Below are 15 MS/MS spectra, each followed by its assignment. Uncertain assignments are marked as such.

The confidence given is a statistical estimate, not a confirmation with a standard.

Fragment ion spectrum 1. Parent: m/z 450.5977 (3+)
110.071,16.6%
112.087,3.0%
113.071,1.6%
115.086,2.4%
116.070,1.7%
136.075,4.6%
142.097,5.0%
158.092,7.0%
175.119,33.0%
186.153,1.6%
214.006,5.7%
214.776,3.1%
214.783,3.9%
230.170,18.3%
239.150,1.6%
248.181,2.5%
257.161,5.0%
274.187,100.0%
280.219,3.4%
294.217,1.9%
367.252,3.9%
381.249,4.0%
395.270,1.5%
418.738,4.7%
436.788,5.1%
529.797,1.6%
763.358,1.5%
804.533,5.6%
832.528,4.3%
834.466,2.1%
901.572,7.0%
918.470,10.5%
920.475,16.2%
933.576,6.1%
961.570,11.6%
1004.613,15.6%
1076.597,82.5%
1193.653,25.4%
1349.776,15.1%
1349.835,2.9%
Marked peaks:
| m/z | ion |
|---|---|
| 112.087 | R-17 immonium |
| 158.092 | y1-17 |
| 175.119 | y1 |
| 230.170 | tag ion |
| 257.161 | y2-17 |
| 274.187 | y2 |
| 294.217 | b1^2 |
| 381.249 | b3^2 |
| 529.797 | b6-18^2 |
| 763.358 | y7 |
| 804.533 | a4 |
| 832.528 | b4 |
| 933.576 | a5 |
| 961.570 | b5 |
| 1076.597 | b6 |
| 1349.776 | p |
Ranking:
* [TMT6plex]-K[TMT6plex]SSAEDVR (very likely)

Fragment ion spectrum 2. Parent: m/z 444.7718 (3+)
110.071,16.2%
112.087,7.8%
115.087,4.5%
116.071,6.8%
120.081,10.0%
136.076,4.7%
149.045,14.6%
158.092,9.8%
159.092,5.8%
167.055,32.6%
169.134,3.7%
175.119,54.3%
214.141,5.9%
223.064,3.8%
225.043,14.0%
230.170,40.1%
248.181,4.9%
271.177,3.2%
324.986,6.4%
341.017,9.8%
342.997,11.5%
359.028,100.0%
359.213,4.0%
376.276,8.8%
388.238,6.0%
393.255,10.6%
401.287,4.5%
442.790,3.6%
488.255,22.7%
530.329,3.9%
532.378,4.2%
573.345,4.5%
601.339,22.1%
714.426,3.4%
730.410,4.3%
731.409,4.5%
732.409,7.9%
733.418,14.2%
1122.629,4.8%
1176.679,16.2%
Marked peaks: -
Ranking: not identified

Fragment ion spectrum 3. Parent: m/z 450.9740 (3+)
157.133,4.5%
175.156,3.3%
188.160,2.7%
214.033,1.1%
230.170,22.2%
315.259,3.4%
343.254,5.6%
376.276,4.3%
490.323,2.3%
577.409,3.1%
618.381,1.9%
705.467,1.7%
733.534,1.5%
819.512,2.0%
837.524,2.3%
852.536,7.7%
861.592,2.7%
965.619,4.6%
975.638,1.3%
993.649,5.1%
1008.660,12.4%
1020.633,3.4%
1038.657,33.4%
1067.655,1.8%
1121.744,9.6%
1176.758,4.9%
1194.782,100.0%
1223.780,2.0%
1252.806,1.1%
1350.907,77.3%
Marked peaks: -
Ranking: not identified

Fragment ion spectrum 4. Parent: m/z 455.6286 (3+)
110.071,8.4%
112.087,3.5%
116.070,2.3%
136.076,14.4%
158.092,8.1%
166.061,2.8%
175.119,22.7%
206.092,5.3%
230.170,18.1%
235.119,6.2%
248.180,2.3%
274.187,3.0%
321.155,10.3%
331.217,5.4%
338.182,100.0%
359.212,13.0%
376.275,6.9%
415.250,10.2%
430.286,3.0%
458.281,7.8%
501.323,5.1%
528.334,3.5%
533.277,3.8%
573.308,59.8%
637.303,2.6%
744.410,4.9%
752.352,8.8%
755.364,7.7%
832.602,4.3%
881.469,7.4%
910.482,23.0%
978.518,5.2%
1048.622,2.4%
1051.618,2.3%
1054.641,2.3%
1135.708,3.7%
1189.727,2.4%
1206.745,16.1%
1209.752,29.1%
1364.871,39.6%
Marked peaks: -
Ranking: none found

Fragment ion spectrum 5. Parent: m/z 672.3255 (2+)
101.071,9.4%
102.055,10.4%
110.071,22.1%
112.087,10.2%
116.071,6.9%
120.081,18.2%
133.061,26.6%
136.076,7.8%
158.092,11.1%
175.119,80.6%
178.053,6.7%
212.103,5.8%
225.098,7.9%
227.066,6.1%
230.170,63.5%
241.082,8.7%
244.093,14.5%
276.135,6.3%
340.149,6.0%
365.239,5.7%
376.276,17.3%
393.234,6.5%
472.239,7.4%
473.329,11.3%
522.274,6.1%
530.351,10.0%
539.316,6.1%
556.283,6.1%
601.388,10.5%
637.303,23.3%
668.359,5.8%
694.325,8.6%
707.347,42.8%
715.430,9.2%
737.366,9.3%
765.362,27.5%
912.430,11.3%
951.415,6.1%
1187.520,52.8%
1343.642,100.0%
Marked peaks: -
Ranking: unassigned

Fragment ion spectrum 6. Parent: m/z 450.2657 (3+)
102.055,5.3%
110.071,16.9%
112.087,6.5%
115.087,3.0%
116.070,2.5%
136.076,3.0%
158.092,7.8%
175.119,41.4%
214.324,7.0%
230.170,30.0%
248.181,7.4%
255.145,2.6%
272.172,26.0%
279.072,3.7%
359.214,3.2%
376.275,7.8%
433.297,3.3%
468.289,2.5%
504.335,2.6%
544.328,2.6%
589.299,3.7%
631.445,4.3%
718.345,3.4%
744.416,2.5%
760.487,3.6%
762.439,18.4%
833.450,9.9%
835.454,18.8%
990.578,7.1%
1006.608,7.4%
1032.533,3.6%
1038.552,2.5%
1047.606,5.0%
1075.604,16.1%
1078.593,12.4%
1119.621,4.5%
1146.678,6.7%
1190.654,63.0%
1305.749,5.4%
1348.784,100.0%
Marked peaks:
| m/z | ion |
|---|---|
| 102.055 | E immonium |
| 112.087 | R-17 immonium |
| 158.092 | y1-17 |
| 175.119 | y1 |
| 230.170 | tag ion |
| 359.214 | b1 |
| 589.299 | b3 |
| 631.445 | y3 |
| 718.345 | b4 |
| 760.487 | y4 |
| 990.578 | y6 |
| 1047.606 | a5 |
| 1075.604 | b5 |
| 1348.784 | p |
Ranking:
* [TMT6plex]-ETEEK[TMT6plex]VR (likely)

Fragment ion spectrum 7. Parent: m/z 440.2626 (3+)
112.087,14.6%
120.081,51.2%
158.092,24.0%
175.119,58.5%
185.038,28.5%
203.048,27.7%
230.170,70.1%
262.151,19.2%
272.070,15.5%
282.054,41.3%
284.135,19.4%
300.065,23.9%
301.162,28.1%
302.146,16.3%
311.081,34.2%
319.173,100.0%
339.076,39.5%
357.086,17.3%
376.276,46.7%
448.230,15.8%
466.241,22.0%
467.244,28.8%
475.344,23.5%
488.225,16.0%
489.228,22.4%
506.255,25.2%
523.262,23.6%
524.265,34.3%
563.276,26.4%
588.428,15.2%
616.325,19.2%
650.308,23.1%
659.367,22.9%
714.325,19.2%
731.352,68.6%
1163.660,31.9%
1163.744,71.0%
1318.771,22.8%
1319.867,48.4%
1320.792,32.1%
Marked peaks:
| m/z | ion |
|---|---|
| 112.087 | R-17 immonium |
| 230.170 | tag ion |
| 376.276 | y1 |
| 475.344 | y2 |
| 588.428 | y3 |
| 616.325 | b3 |
| 714.325 | b4-17 |
| 731.352 | b4 |
| 1318.771 | p |
Ranking:
* [TMT6plex]-DRDDIVK[TMT6plex] (likely)

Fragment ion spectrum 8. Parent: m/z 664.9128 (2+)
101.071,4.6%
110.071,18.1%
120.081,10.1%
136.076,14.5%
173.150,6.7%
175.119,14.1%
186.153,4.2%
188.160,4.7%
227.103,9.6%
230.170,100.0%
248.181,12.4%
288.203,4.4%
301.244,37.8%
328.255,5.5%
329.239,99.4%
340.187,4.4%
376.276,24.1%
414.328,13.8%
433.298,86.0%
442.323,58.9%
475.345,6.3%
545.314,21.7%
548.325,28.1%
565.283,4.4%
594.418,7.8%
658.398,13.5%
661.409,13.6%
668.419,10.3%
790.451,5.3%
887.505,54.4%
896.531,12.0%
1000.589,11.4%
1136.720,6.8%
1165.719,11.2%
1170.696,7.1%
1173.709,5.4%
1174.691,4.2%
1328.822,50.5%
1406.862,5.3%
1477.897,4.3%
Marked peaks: -
Ranking: unknown

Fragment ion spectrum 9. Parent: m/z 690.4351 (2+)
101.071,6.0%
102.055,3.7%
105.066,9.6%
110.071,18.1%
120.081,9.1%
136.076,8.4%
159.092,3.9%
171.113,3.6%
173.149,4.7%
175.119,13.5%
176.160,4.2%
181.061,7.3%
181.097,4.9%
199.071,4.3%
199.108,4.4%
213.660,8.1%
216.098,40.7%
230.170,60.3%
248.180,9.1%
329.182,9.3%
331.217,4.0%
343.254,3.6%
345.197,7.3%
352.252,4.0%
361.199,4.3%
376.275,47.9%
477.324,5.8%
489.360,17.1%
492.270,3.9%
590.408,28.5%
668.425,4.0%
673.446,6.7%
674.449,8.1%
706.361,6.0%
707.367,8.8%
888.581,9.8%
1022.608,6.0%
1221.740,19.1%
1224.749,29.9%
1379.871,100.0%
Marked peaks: -
Ranking: none found

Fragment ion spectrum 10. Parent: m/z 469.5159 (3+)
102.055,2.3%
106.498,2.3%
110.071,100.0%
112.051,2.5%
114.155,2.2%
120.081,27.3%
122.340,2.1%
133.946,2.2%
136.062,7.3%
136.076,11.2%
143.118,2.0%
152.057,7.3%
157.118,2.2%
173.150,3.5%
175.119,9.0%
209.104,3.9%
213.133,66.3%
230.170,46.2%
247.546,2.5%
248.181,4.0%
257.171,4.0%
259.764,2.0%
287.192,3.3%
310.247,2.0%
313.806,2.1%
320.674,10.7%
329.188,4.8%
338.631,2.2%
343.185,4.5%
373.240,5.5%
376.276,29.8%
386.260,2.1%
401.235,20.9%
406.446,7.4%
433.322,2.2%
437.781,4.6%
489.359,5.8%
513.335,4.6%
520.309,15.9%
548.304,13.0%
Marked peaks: -
Ranking: no reliable match

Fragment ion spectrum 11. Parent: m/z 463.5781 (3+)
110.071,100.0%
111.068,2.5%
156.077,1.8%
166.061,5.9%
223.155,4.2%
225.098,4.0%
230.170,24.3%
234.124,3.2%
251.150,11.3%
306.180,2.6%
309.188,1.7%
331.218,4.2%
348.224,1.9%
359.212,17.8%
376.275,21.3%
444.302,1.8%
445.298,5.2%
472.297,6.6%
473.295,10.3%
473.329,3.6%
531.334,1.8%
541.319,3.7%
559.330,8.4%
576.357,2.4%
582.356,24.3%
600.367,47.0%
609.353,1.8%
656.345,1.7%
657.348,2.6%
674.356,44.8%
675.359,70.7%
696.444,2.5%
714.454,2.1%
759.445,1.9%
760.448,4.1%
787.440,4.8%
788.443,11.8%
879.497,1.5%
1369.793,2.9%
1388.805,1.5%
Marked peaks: -
Ranking: no confident match

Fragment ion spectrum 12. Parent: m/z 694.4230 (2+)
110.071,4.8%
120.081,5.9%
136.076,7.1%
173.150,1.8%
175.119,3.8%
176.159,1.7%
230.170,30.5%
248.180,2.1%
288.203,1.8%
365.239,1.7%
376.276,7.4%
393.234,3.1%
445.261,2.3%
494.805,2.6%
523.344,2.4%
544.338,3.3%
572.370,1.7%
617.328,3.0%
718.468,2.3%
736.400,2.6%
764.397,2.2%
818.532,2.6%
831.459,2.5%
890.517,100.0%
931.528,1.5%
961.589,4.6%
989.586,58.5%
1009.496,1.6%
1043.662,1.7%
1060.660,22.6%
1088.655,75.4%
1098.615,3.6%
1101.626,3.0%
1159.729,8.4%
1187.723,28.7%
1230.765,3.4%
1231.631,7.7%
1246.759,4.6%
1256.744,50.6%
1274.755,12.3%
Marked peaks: -
Ranking: not identified

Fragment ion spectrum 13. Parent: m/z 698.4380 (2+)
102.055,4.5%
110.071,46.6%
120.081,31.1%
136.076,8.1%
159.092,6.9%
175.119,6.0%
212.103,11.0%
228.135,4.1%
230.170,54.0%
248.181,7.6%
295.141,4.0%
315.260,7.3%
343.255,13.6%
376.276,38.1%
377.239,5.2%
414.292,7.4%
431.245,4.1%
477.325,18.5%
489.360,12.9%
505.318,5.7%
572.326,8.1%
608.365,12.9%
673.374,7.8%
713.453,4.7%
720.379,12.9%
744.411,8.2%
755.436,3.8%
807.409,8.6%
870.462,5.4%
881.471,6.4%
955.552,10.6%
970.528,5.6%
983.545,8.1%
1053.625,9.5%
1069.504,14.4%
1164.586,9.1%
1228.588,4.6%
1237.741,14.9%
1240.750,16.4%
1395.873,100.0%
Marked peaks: -
Ranking: no confident match

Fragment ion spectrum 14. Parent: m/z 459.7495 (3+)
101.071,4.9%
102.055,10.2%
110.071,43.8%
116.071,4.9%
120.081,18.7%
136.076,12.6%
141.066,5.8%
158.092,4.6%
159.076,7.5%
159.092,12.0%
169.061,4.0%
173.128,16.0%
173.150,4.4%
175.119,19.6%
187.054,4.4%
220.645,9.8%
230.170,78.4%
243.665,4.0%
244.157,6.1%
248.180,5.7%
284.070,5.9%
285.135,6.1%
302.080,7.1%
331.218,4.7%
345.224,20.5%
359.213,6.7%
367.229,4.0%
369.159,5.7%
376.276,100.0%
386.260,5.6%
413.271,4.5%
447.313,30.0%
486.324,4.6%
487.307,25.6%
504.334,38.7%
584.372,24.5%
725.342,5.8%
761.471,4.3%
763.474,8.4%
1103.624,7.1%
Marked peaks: -
Ranking: unassigned

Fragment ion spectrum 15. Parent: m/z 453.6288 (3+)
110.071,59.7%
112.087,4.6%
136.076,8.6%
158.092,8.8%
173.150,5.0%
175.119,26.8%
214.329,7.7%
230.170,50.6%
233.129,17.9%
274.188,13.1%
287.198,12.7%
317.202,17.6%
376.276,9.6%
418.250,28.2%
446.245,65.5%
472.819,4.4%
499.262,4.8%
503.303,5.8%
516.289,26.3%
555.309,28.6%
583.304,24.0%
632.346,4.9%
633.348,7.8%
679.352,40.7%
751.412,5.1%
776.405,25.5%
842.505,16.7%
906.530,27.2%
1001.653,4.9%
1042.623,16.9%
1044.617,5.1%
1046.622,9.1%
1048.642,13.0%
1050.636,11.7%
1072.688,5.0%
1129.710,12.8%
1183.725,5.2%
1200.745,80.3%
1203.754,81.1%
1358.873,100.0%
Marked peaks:
| m/z | ion |
|---|---|
| 230.170 | tag ion |
| 376.276 | y1 |
| 472.819 | y4^2 |
| 1001.653 | y5 |
| 1072.688 | y6 |
| 1358.873 | p |
Ranking:
* [TMT6plex]-GAGPNK[TMT6plex]K[TMT6plex] (very likely)

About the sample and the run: The sample was taken from Homo sapiens. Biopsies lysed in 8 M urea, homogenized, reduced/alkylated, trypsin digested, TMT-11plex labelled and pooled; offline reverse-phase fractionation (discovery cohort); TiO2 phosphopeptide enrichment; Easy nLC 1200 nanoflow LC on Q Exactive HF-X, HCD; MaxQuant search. Cleaved with trypsin. MS used: Q Exactive HF-X. Charge deconvolution was applied to those fragments whose charge was readable.